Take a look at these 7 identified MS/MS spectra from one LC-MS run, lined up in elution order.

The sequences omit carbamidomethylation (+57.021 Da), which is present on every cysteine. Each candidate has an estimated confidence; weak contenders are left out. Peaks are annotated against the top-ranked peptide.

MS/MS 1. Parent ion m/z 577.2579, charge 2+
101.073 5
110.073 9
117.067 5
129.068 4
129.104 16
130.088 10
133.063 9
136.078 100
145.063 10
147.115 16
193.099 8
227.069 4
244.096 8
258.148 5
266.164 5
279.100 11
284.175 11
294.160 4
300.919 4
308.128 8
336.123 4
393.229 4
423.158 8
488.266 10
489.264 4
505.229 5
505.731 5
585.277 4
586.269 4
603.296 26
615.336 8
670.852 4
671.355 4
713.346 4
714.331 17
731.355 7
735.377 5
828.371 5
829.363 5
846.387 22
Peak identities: {"imm Y": 136.078, "y5": 603.296, "y7": 846.387, "y6-NH3": 714.331, "y1": 147.115, "y1-H2O": 129.104, "y2": 284.175, "YD internal": 279.100, "y4": 488.266, "y1-NH3": 130.088, "b2": 145.063, "imm H": 110.073, "DQ internal": 244.096, "b4": 423.158, "b3": 308.128, "y6": 731.355, "y8 2+ isotope": 505.731, "y8 2+": 505.229, "y7-NH3": 829.363, "a2": 117.067, "y7-H2O": 828.371, "imm Q": 101.073, "y2-H2O": 266.164, "GYD internal": 336.123, "y5-NH3": 586.269}
ID: SGYDQN(deam)GFHK (high, 98%)

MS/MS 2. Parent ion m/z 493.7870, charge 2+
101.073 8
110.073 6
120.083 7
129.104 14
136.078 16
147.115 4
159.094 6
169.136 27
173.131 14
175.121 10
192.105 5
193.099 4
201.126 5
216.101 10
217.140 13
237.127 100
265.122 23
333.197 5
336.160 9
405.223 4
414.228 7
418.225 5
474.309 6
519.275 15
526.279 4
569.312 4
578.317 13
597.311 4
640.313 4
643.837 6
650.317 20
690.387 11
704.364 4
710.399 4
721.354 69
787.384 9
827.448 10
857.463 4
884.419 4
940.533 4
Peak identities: {"imm Y": 136.078, "y1-H2O": 129.104, "imm F": 120.083, "imm W": 159.094, "y2": 333.197, "y6": 857.463, "y1": 147.115, "y4": 597.311, "y5": 710.399}
ID: KFITYWK with an M+1 precursor (fairly high, 85%)

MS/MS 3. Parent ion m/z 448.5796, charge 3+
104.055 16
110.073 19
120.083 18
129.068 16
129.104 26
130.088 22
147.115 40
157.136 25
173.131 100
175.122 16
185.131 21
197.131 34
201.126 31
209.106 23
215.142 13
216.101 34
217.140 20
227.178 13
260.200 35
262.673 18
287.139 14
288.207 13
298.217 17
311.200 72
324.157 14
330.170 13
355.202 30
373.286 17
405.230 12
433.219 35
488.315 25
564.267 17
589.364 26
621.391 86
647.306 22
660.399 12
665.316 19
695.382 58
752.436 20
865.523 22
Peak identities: {"y1": 147.115, "y2": 260.200, "y1-H2O": 129.104, "y5": 589.364, "y4": 488.315, "y1-NH3": 130.088, "imm H": 110.073, "b6-H2O": 665.316, "b5-H2O": 564.267, "y3": 373.286, "imm M": 104.055, "TDI internal": 330.170, "a2": 215.142, "y6": 660.399, "y11 3+": 405.230}
ID: ELAHMTATDILK with an M+1 precursor (high, 99%)

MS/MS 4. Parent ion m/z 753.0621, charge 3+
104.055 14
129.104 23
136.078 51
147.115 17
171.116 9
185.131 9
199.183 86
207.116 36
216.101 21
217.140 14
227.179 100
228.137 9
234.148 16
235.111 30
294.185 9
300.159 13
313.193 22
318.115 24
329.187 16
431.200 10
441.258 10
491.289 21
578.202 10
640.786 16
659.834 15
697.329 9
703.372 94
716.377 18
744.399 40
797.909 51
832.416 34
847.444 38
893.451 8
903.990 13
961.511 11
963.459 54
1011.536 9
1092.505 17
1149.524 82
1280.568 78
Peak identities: {"y14 2+": 797.909, "imm Y": 136.078, "y7": 744.399, "y15 2+": 847.444, "a2": 207.116, "b2": 235.111, "y1-H2O": 129.104, "y13 2+": 716.377, "y1": 147.115, "y2": 234.148, "TNL internal": 329.187, "y12 2+": 659.834, "y16 2+": 903.990, "y18 2+": 1011.536}
ID: YATNLVYLTNCAKPGQVESK with an M+1 precursor (fairly high, 90%)

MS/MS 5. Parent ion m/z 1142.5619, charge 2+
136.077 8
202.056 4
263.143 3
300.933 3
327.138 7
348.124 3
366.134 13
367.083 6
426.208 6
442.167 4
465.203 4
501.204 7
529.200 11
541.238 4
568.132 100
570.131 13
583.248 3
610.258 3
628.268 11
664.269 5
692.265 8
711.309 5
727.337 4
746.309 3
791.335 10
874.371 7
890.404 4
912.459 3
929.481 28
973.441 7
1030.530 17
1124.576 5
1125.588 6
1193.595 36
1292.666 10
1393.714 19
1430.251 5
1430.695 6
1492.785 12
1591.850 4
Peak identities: {"y10": 1193.595, "y8": 929.481, "y12": 1393.714, "y9": 1030.530, "b3": 366.134, "y13": 1492.785, "b4": 529.200, "b6": 791.335, "y11": 1292.666, "imm Y": 136.077, "b5": 692.265, "a4": 501.204, "b8-H2O": 973.441, "YY internal": 327.138, "YYV internal": 426.208, "a5": 664.269, "y14": 1591.850, "DYYV internal": 541.238, "DYY internal": 442.167, "b7": 890.404, "b3-H2O": 348.124, "y8-NH3": 912.459, "YV internal": 263.143}
ID: YSDYYVVTVYTPNSQNELK with an M+1 precursor (high, 99%)

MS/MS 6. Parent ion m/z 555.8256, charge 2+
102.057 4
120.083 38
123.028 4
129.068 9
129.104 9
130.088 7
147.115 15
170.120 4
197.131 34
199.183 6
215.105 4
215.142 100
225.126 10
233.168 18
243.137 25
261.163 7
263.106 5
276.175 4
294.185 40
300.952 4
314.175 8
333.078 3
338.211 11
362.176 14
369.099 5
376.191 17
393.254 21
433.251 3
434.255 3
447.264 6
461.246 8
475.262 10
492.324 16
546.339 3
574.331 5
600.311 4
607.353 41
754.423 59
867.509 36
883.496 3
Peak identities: {"a2": 215.142, "y6": 754.423, "y5": 607.353, "y2": 294.185, "imm F": 120.083, "y7": 867.509, "b2": 243.137, "y3": 393.254, "LF-CO internal": 233.168, "LFD internal": 376.191, "y4": 492.324, "y1": 147.115, "FDV internal": 362.176, "b3-H2O": 338.211, "LFDV internal": 475.262, "b2-H2O": 225.126, "y1-H2O": 129.104, "FDVV internal": 461.246, "DVV internal": 314.175, "y1-NH3": 130.088, "LF internal": 261.163, "FD internal": 263.106, "DV internal": 215.105, "y2-H2O": 276.175, "a1": 102.057, "b5-H2O": 600.311, "y7 2+": 434.255}
ID: EILFDVVFK with an M+1 precursor (high, 99%)

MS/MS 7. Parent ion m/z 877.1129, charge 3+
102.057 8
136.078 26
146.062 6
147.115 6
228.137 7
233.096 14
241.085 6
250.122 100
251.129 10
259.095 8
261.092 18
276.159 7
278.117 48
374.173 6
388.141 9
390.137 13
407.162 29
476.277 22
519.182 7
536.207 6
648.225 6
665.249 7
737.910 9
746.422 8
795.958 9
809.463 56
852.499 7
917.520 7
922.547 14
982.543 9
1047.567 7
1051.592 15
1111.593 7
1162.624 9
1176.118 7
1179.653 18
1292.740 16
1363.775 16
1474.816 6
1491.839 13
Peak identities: {"a2": 250.122, "y7": 809.463, "b2": 278.117, "b3": 407.162, "imm Y": 136.078, "y4": 476.277, "y10": 1179.653, "b2-NH3": 261.092, "y12": 1363.775, "y11": 1292.740, "y9": 1051.592, "y8": 922.547, "y13": 1491.839, "b3-NH3": 390.137, "y14 2+": 795.958, "y17 2+": 982.543, "y10-NH3": 1162.624, "EEE internal": 388.141, "y13-NH3 2+": 737.910, "EE internal": 259.095, "y13 2+": 746.422, "imm E": 102.057, "y20 2+": 1176.118, "b4-NH3": 519.182, "b5": 665.249, "y19 2+": 1111.593, "y2": 276.159, "VQ internal": 228.137, "y15 2+": 852.499, "b4": 536.207, "y13-NH3": 1474.816, "b5-NH3": 648.225, "EE-H2O internal": 241.085, "y1": 147.115}
ID: NYEEEMELVQALQELPHVTVEK with an M+1 precursor (high, 99%)

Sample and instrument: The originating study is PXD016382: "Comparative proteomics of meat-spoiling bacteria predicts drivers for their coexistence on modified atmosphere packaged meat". Experimental condition: material: bacterial cells; medium: meat simulation medium; time: exponential growth phase. Proteolytic enzyme: trypsin. Instrument = Q Exactive HF-X; fragmentation = HCD.